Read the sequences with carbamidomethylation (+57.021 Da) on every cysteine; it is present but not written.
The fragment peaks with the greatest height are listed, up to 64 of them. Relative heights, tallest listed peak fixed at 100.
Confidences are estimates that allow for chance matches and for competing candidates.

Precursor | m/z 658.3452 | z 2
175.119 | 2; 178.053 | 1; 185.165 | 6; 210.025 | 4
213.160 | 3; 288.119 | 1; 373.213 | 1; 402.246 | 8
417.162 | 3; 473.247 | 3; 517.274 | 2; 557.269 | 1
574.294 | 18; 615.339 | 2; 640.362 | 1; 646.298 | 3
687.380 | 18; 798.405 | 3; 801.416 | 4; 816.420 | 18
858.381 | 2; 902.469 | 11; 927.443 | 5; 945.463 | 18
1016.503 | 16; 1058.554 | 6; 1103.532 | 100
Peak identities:
y1 175.119
y3 402.246
y4 517.274
y5 574.294
y6 687.380
y7 816.420
y8 945.463
y9 1016.503
y10 1103.532
b2 213.160
y5-NH3 557.269
y7-H2O 798.405
a2 185.165
int SAE 288.119
int SAEE 417.162
Plausible peptides:
1. LVSAEEIGDVQR | 0.99
PTMs: none
Formula: C55H94N16O21
Monoisotopic mass: 1314.6779 Da
Mass error: -1.6 ppm
Protein's organism: Chlamydomonas reinhardtii
Order not shown by the fragments: L1-V2, V10-Q11

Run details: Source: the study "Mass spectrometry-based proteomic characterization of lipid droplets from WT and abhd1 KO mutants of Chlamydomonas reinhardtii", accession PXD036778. The sample was obtained from Chlamydomonas reinhardtii. Experimental condition: material: isolated lipid droplets; treatment: nitrogen starvation; genotype: abhd1-1 knockout. For digestion, trypsin was used. The instrument was Q Exactive HF.